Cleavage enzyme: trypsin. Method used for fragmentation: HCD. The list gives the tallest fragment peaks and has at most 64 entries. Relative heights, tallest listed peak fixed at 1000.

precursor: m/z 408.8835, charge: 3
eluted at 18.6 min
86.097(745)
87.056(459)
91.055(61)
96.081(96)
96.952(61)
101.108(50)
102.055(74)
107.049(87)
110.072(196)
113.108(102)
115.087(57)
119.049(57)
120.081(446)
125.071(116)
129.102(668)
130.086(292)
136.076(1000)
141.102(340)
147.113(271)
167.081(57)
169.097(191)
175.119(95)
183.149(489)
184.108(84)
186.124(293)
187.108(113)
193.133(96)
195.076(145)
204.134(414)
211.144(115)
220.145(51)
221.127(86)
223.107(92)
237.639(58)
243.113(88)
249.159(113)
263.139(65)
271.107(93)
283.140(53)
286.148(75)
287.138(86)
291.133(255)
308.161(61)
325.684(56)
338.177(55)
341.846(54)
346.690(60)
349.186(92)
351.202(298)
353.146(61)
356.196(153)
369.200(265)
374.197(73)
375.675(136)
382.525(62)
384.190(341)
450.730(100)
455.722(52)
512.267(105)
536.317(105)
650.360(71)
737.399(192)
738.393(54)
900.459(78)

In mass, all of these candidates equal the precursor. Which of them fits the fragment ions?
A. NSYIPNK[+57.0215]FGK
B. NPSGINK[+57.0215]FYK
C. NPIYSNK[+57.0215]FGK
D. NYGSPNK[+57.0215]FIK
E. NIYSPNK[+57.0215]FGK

Choice C, NPIYSNK[+57.0215]FGK.

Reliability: probable
Identified fragments: 147.113 y1; 204.134 y2; 351.202 y3; 536.317 y4; 650.360 y5; 325.684 y5(2+); 737.399 y6; 369.200 y6(2+); 900.459 y7; 450.730 y7(2+); 129.102 y1-18; 130.086 y1-17; 186.124 y2-18; 187.108 y2-17; 195.076 b2-17; 308.161 b3-17; 87.056 a1; 184.108 a2; 183.149 internal PI-28; 211.144 internal PI; 86.097 imm(L/I); 101.108 imm(K); 120.081 imm(F); 136.076 imm(Y)